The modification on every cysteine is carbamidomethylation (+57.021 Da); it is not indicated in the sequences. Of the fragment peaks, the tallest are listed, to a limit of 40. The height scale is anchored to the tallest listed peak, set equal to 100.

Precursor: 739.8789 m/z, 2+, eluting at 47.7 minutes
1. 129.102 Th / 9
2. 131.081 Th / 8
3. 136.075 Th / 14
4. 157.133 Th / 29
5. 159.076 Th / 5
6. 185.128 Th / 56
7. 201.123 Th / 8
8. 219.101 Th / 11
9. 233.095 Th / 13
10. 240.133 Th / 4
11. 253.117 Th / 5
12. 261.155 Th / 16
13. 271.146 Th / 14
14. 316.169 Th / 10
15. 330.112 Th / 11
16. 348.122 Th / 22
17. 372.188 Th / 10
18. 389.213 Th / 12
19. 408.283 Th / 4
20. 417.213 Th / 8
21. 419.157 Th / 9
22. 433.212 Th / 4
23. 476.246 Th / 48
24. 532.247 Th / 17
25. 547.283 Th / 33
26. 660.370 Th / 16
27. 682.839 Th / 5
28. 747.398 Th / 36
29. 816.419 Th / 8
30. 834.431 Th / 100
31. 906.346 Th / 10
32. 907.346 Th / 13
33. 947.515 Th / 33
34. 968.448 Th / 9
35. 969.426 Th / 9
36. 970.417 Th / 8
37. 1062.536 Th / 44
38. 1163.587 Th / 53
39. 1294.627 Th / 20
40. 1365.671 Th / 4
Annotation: y2 at 261.155, y3 at 389.213, y4 at 476.246, y5 at 547.283, y6 at 660.370, y7 at 747.398, y8 at 834.431, y9 at 947.515, y10 at 1062.536, y11 at 1163.587, y12 at 1294.627, y13 at 1365.671, b2 at 185.128, b3 at 316.169, b4 at 417.213, b5 at 532.247, y1-H2O at 129.102, y3-NH3 at 372.188, y8-H2O at 816.419, a2 at 157.133, AS-CO internal at 131.081, AS internal at 159.076, IS internal at 201.123, MT internal at 233.095, MTD-H2O internal at 330.112, MTD internal at 348.122, AMTD internal at 419.157
Likeliest peptide: LAMTDISSLASQNK
Assignment confidence: 0.99
Could also be: none close
Mods: none
Mass error: -0.9 ppm
Explained intensity: 85%
Taxon: Homo sapiens

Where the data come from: The sample originates from Homo sapiens. The spectra were recorded with HCD fragmentation.